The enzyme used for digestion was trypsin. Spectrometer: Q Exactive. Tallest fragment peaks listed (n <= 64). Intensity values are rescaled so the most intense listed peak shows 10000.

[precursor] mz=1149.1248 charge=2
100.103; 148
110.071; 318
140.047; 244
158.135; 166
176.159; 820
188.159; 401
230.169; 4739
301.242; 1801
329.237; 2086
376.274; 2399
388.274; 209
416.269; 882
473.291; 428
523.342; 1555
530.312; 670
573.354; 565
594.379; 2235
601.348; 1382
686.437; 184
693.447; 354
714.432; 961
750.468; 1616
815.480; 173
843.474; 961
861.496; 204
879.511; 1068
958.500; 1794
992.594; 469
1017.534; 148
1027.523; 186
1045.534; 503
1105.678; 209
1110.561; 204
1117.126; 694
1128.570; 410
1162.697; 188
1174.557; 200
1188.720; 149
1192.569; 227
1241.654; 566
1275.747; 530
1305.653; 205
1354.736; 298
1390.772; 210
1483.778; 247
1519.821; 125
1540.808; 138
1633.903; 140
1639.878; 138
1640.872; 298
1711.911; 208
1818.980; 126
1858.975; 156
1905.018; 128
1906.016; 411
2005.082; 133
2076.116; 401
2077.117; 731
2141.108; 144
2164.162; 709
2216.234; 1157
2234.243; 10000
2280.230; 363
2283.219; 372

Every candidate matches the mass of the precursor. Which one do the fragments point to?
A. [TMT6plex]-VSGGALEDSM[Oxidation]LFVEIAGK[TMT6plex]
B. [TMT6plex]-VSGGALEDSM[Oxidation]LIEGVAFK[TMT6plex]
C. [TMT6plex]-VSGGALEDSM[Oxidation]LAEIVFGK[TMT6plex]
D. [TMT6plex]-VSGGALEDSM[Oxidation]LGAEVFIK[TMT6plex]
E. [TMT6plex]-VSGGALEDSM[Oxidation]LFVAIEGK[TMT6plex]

Answer: B

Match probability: 0.99
Interpreted peaks: 230.169: cleaved tag; 301.242: a1; 329.237: b1; 376.274: y1; 388.274: a2; 416.269: b2; 473.291: b3; 523.342: y2; 530.312: b4; 573.354: a5; 594.379: y3; 601.348: b5; 686.437: a6; 693.447: y4; 714.432: b6; 750.468: y5; 815.480: a7; 843.474: b7; 861.496: y6-H2O; 879.511: y6; 958.500: b8; 992.594: y7; 1017.534: a9; 1027.523: b9-H2O; 1045.534: b9; 1105.678: y8; 1117.126: prec-CH4SO^2; 1128.570: b10-CH4SO; 1174.557: b10-H2O; 1188.720: y9-CH4SO; 1192.569: b10; 1241.654: b11-CH4SO; 1275.747: y10-CH4SO; 1305.653: b11; 1354.736: b12-CH4SO; 1390.772: y11-CH4SO; 1483.778: b13-CH4SO; 1519.821: y12-CH4SO; 1540.808: b14-CH4SO; 1639.878: b15-CH4SO; 1905.018: y17-CH4SO